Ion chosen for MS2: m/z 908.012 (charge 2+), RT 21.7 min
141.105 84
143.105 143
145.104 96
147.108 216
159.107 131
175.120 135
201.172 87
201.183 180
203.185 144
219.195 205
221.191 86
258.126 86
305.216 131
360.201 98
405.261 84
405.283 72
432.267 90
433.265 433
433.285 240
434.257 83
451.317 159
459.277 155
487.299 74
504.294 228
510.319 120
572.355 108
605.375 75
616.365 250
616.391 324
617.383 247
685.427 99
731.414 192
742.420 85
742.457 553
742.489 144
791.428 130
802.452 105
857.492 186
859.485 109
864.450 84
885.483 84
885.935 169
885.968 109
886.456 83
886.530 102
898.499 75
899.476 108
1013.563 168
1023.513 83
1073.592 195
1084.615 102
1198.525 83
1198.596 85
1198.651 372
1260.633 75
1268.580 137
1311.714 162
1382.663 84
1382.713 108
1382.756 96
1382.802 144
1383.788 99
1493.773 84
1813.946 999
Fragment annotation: 175.120 y1; 360.201 y3; 405.283 a1; 433.265 b1; 572.355 y5; 617.383 b3; 685.427 y6; 742.457 y7; 857.492 y8; 859.485 b6; 1013.563 y10; 1073.592 b8; 1084.615 y11; 1198.651 y12; 1311.714 y13; 1382.756 y14
Assignment: (+304.21)-QAINAGVDGIIVQGR, 99%
Modifications: an iTRAQ 8-plex tag on the N-terminus; Elemental formula: C71[13C]7H135N24[15N]O24; Theoretical neutral mass: 1814.0317 Da; Intensity explained: 31%; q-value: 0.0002

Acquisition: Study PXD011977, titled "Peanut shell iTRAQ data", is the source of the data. Sample species: Arachis hypogaea. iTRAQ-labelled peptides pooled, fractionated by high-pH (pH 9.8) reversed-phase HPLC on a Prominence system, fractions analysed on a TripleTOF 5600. Sample conditions: run type: fraction series; material: shell; extract: high-pH reversed-phase peptide fraction; itraq channels: mixed treatment conditions. Digestion of the proteins employed trypsin. Source instrument: TripleTOF 5600.